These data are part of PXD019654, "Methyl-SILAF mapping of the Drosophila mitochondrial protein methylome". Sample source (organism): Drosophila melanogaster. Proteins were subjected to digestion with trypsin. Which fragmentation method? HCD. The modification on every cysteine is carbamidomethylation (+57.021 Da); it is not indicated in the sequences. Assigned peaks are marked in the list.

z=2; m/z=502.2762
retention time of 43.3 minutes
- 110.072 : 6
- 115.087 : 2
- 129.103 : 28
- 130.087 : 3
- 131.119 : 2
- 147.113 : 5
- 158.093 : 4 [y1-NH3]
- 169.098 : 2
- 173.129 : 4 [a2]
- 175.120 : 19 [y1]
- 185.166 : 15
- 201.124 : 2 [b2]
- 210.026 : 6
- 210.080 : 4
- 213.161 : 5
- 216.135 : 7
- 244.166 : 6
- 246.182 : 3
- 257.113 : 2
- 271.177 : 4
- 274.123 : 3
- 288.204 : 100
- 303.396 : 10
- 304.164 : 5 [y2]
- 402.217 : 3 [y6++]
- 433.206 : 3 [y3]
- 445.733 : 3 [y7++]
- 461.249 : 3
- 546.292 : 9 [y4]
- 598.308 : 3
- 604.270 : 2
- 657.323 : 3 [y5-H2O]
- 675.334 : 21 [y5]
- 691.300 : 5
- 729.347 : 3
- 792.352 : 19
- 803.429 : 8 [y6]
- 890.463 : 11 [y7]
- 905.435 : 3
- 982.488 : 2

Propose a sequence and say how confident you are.
#1 ISKEIEER [firm, 99%]